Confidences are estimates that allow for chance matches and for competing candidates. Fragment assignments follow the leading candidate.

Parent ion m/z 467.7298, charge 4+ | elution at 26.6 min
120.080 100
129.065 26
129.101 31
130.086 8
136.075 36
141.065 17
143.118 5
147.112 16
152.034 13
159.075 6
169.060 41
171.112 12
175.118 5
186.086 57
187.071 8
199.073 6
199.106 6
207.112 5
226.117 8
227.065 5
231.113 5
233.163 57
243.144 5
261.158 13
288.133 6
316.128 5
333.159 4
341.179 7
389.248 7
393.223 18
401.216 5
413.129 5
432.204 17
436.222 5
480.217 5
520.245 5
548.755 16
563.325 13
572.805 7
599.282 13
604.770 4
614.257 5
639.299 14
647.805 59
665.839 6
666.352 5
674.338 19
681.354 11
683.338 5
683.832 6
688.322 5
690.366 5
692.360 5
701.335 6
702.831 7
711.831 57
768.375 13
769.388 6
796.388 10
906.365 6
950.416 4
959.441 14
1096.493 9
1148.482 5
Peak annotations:
m/z 120.08: immonium F
m/z 129.07: internal GA
m/z 129.10: y1-H2O
m/z 130.09: y1-NH3
m/z 136.08: immonium Y
m/z 143.12: internal LG-CO
m/z 147.11: y1
m/z 169.06: b2-NH3
m/z 171.11: internal LG
m/z 186.09: b2
m/z 199.11: internal PT
m/z 226.12: internal GAP
m/z 233.16: internal FL-CO
m/z 243.14: internal NK
m/z 261.16: internal FL
m/z 316.13: b3-NH3
m/z 333.16: b3
m/z 341.18: y5^2
m/z 389.25: y3
m/z 432.20: y10^3
m/z 548.76: y8^2
m/z 599.28: y9^2
m/z 614.26: internal PTHYD
m/z 639.30: y10-NH3^2
m/z 647.81: y10^2
m/z 681.35: y5
m/z 702.83: y12-H2O^2
m/z 711.83: y12^2
m/z 768.38: y13^2
m/z 796.39: y6
m/z 959.44: y7
m/z 1096.49: y8
What it could be: {"GQFLGAPTHYDYENKK": 0.98}
PTMs: none
Theoretical neutral mass: 1866.8901 Da
Error: +0.0 ppm
Explained intensity: 75%
Bonds covered: 11 of 15
Source protein: Cytochrome c oxidase subunit 4 (cox-4, Q9U329)
Observed mass: 1866.890 Da
Residues whose order the peaks leave open: G1-Q2, G5-A6, Y12-E13, N14-K15

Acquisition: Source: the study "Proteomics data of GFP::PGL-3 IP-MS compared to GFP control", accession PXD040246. Source species: Caenorhabditis elegans. Conditions of this sample: material: embryos; treatment: heat stress (26 °C); extract: GFP-Trap immunoprecipitation. Protein cleavage by trypsin. Acquisition: HCD on Orbitrap Exploris 480.